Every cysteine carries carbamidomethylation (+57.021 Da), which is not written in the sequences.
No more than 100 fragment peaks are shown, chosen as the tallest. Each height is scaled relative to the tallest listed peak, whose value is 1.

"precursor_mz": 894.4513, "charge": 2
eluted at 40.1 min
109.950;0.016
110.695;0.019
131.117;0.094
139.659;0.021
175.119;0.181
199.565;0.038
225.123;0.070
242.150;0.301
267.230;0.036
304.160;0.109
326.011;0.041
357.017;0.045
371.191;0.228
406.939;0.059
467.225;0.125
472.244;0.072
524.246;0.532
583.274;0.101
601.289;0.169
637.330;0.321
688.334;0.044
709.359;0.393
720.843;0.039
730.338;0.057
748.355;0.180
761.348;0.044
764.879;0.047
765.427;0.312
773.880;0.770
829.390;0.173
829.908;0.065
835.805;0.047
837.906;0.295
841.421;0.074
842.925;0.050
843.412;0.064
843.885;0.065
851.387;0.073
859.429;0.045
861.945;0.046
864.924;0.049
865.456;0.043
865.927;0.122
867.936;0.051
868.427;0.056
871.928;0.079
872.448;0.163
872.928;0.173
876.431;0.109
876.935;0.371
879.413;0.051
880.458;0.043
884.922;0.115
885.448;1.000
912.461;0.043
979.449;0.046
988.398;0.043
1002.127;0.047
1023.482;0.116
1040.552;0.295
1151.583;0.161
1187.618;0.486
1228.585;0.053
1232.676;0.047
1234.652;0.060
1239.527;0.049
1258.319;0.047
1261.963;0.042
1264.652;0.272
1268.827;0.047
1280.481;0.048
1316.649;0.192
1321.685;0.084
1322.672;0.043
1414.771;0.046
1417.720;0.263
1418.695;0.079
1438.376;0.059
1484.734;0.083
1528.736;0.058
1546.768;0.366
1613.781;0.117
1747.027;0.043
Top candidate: LQETEFFQKLGYER (prob. 99%)
PTMs: none | Formula: C82H122N20O25 | Calculated mass: 1786.8890 Da | Order not fixed by the main ion series: F7-Q8
Fragment matches:
885.448: precursor-H2O++
773.880: y12++
524.246: y4
1187.618: y9
709.359: y11++
1546.768: y12
637.330: y5
765.427: y6
242.150: b2
837.906: y13++
1040.552: y8
1264.652: b10
1417.720: y11
371.191: b3
1316.649: y10
175.119: y1
748.355: b6
829.390: y13-NH3++
601.289: b5
1151.583: b9
467.225: y3
1613.781: b13
1023.482: b8
304.160: y2
583.274: b5-H2O
1321.685: b11
1484.734: b12
472.244: b4
225.123: b2-NH3
1528.736: y12-H2O
730.338: b6-H2O
764.879: y12-H2O++

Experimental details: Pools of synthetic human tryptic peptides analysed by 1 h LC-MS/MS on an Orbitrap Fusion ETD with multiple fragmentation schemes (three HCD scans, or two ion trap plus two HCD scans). The sample: run type: standard. The fragments were produced by HCD. Source: synthetic peptides.